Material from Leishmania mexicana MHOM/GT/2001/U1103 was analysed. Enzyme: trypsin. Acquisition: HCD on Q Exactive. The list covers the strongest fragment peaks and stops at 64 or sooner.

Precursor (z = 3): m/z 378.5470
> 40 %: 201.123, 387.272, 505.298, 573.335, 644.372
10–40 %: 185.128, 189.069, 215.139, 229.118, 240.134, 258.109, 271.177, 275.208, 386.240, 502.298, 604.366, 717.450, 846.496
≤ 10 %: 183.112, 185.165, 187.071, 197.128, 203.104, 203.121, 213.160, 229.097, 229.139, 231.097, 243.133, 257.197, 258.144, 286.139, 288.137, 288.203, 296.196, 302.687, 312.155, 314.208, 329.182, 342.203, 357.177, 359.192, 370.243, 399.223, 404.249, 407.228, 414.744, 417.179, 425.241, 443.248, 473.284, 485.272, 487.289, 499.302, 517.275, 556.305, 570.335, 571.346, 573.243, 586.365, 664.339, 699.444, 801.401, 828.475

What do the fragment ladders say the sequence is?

At charge 3+, a precursor m/z of 378.5470 gives a neutral mass of 1132.619 Da.

The y series is read from the C-terminus and starts from water plus a proton (19.018):
y2 275.208: +256.190 = a gap consistent with K + K
y3 404.249: +129.041 = E
y4 505.298: +101.049 = T
y5 604.366: +99.068 = V
y6 717.450: +113.084 = L/I
y7 846.496: +129.046 = E
How far from the last y ion to MH+? 287.13 = perhaps M + R, or T + W (order unknown)

b series, read from the N-terminus, beginning at a proton (1.007):
b2 189.069: +188.062 = perhaps G + M, or S + T (order unknown)
b3 288.137: +99.068 = V
b4 417.179: +129.042 = E

Result: <gap 188.062>VELVTE<gap 256.190>, incomplete where a mass is shown. Read L as L or I.

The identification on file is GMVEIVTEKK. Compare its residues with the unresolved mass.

188.062 Da is GM, whose residues add up to 188.062.
256.190 Da is KK, whose residues add up to 256.190.
The whole peptide comes to 1132.616 Da, against 1132.619 measured.

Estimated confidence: confident, 99%
Labelled peaks: 275.208 [y2], 404.249 [y3], 505.298 [y4], 604.366 [y5], 302.687 [y5 2+], 717.450 [y6], 846.496 [y7], 473.284 [y8 2+], 189.069 [b2], 288.137 [b3], 417.179 [b4], 257.197 [y2-H2O], 386.240 [y3-H2O], 487.289 [y4-H2O], 699.444 [y6-H2O], 828.475 [y7-H2O], 414.744 [y7-H2O 2+], 296.196 [int. IVT-H2O], 314.208 [int. IVT], 342.203 [int. VEI], 359.192 [int. TEK], 443.248 [int. EIVT]
Likely co-fragmented peptide: IAADVLR [z=2] - 185.128 [b2], 288.203 [y2], 387.272 [y3], 502.298 [y4], 573.335 [y5], 644.372 [y6]